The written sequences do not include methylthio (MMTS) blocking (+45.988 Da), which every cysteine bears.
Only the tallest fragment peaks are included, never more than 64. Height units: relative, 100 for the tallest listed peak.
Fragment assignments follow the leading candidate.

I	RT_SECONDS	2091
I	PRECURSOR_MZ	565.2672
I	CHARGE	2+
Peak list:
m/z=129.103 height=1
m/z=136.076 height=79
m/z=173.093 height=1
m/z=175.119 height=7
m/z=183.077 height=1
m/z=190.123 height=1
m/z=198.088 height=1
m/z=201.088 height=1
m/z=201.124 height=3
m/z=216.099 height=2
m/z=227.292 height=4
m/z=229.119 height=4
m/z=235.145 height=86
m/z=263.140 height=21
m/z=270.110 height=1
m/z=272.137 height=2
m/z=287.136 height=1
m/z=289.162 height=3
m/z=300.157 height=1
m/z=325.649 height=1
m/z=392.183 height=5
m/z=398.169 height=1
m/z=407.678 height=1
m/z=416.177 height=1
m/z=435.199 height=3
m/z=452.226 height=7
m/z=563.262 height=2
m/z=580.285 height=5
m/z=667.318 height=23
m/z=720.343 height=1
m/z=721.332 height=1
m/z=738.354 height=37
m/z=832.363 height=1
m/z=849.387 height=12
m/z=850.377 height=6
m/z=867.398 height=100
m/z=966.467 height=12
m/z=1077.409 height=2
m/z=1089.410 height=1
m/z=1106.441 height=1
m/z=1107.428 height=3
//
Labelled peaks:
| m/z | ion |
|---|---|
| 136.076 | Imm-Y |
| 173.093 | internal EA-CO |
| 175.119 | y1 |
| 183.077 | internal EA-H2O |
| 198.088 | internal SQ-H2O |
| 201.088 | internal EA |
| 201.124 | internal VE-CO |
| 216.099 | internal SQ |
| 229.119 | internal VE |
| 235.145 | a2 |
| 263.140 | b2 |
| 272.137 | y2-NH3 |
| 287.136 | internal ASQ |
| 289.162 | y2 |
| 300.157 | internal VEA |
| 325.649 | y5-NH3++ |
| 392.183 | b3 |
| 416.177 | internal EASQ |
| 435.199 | y3-NH3 |
| 452.226 | y3 |
| 563.262 | y4-NH3 |
| 580.285 | y4 |
| 667.318 | y5 |
| 720.343 | y6-H2O |
| 721.332 | y6-NH3 |
| 738.354 | y6 |
| 849.387 | y7-H2O |
| 850.377 | y7-NH3 |
| 867.398 | y7 |
| 966.467 | y8 |
Assignment: YVEASQYNR (prob. 0.99)
Chemical formula: C49H72N14O17; Calculated monoisotopic mass: 1128.5200 Da; Precursor mass error: -0.1 ppm; Intensity explained: 96%; Cleavages seen: 8 of 8; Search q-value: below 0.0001; Precursor neutral mass: 1128.520 Da; Order not fixed by the main ion series: none

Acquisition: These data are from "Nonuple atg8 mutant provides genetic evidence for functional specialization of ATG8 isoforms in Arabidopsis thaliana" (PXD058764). The sample material stems from Arabidopsis thaliana. Recorded for this sample: strain: Col-0; material: seedlings, 7-day-old; extract: streptavidin pull-down of biotinylated proteins, on-bead trypsin digest. Enzyme used for proteolysis: trypsin. Precursors were fragmented using HCD; instrument: Orbitrap Exploris 480.